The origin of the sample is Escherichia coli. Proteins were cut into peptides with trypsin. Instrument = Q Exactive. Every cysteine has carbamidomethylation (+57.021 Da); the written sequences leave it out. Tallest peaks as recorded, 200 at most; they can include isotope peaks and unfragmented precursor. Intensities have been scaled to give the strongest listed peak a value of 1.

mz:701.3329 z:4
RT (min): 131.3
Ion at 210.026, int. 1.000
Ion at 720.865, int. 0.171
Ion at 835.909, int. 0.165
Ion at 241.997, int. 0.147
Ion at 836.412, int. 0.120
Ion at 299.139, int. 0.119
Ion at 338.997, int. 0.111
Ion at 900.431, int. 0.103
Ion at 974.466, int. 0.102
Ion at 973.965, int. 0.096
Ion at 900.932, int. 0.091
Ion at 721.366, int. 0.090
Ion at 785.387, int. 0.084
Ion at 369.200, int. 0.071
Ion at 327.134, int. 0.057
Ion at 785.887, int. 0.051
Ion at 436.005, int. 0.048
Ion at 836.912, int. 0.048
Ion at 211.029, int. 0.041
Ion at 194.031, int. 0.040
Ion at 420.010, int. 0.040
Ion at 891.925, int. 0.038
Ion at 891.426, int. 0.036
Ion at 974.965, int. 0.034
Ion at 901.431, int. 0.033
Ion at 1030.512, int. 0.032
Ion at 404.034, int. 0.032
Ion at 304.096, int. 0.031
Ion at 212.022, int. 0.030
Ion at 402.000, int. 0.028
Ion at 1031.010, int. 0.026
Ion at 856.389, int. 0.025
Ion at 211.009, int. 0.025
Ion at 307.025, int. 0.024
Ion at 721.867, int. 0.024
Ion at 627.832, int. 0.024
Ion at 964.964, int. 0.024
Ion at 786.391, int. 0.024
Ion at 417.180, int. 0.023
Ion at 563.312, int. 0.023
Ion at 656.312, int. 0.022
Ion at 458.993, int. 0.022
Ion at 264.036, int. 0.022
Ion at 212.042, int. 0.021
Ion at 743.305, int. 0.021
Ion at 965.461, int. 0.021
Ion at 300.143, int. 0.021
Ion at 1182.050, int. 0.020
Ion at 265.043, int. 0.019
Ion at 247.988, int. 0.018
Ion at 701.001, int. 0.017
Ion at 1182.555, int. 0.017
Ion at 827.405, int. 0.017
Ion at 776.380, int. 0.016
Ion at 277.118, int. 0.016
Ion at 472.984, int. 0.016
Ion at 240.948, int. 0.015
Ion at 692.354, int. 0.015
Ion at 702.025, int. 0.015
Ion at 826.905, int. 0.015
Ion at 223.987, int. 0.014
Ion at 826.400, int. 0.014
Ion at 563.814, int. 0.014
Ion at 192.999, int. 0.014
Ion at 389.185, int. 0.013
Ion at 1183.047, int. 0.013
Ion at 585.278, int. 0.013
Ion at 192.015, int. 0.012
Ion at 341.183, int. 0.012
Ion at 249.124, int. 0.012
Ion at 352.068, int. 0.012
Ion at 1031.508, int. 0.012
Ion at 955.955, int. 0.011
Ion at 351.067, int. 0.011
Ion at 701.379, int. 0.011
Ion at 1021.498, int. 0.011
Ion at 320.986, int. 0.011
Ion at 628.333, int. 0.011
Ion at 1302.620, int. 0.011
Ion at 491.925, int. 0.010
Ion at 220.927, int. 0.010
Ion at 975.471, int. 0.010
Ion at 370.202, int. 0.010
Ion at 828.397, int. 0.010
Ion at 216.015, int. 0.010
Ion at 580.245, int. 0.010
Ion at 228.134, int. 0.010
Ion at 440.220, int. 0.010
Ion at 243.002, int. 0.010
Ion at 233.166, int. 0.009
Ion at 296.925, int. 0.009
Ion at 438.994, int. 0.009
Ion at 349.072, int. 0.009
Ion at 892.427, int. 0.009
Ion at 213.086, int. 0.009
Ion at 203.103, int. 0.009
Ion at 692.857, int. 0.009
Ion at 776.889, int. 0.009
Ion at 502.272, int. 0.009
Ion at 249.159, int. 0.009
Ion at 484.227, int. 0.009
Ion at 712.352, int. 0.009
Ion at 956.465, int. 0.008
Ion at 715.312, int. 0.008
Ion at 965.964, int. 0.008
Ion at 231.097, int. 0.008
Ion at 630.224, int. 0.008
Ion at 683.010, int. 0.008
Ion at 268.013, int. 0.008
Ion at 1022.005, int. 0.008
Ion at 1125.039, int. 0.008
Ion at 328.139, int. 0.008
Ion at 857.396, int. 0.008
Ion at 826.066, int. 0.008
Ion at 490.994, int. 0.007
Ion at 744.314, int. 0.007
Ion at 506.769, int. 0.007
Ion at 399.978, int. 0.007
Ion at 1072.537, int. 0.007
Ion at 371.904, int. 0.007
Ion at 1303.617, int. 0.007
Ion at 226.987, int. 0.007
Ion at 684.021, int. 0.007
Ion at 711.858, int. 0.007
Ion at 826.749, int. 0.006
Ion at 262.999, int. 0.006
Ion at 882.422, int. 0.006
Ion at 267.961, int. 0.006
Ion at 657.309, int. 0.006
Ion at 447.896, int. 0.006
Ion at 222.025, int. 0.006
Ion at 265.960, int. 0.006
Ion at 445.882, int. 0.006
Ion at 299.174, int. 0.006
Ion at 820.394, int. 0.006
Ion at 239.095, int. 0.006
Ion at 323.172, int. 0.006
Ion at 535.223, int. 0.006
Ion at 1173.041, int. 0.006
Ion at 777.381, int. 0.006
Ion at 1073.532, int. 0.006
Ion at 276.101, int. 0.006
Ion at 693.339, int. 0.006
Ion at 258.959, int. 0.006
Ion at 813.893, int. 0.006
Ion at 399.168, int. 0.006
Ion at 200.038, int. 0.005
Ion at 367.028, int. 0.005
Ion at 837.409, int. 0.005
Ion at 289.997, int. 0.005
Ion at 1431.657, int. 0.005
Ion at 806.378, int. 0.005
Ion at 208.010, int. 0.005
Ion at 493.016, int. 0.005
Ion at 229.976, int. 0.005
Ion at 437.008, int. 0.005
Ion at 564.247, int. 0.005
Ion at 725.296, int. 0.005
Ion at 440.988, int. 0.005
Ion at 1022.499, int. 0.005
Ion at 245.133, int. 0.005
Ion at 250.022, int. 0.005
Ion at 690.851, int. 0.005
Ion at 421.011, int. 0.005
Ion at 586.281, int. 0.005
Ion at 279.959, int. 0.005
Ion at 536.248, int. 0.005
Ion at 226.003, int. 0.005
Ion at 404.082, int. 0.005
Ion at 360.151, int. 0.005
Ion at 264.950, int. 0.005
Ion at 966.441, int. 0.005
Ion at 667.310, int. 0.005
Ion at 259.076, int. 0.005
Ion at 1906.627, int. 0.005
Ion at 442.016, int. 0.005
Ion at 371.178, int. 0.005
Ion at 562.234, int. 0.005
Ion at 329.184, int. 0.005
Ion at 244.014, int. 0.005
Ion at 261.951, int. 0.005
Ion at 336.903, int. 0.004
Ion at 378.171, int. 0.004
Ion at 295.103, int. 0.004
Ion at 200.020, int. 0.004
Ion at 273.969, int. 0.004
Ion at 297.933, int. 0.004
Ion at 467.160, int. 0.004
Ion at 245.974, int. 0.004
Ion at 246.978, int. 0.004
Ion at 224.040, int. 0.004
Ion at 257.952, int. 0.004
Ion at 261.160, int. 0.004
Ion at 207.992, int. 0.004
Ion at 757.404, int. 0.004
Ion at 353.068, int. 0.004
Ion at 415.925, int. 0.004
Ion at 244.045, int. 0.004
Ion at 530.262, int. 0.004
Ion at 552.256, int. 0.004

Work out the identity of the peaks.
a2 (299.139), a2 iso1 (300.143), N[Deamidated]GM internal (304.096), b2 (327.134), b2 iso1 (328.139), y3 (369.200), y3 iso1 (370.202), LN[Deamidated]GM internal (417.180), b3 (440.220), y4 (484.227), y9 2+ (506.769), y10 2+ (563.312), y10 2+ iso1 (563.814), y5 (585.278), y5 iso1 (586.281), y11 2+ (627.832), y11 2+ iso1 (628.333), y6 (656.312), y6 iso1 (657.309), y12 2+ (692.354), y12 2+ iso1 (692.857), y13-H2O 2+ (711.858), y13-NH3 2+ (712.352), a6 (715.312), y13 2+ (720.865), y13 2+ iso1 (721.366), y13 2+ iso2 (721.867), b6-H2O (725.296), b6 (743.305), b6 iso1 (744.314), y14-H2O 2+ (776.380), y14-H2O 2+ iso1 (776.889), y14 2+ (785.387), y14 2+ iso1 (785.887), y14 2+ iso2 (786.391), y22 3+ (826.066), y22 3+ iso1 (826.400), a7 (828.397), y15 2+ (835.909), y15 2+ iso1 (836.412), y15 2+ iso2 (836.912), y15 2+ iso3 (837.409), b7 (856.389), b7 iso1 (857.396), y16-H2O 2+ (891.426), y16-H2O 2+ iso1 (891.925), y16-H2O 2+ iso2 (892.427), y16 2+ (900.431), y16 2+ iso1 (900.932), y16 2+ iso2 (901.431), y17-H2O 2+ (964.964), y17-H2O 2+ iso1 (965.461), y17-H2O 2+ iso2 (965.964), y18-H2O 2+ (1021.498), y18-H2O 2+ iso1 (1022.005), y18-H2O 2+ iso2 (1022.499), y18 2+ (1030.512), y18 2+ iso1 (1031.010), y18 2+ iso2 (1031.508), y21-H2O 2+ (1173.041), y21 2+ (1182.050), y21 2+ iso1 (1182.555), y21 2+ iso2 (1183.047)

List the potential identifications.
YYLN[Deamidated]GMLFETEGEELRTVATDGHR
Chance of being right: 95%

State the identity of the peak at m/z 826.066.
Peak m/z 826.066 -> y22 3+: the last 22 residues (LNGMLFETEGEELRTVATDGHR), charge 3+.

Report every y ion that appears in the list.
y3, y4, y5, y6, y9, y10, y11, y12, y13, y14, y15, y16, y18, y21 and y22.

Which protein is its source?
Beta sliding clamp (dnaN, P0A990), residues 153 to 176.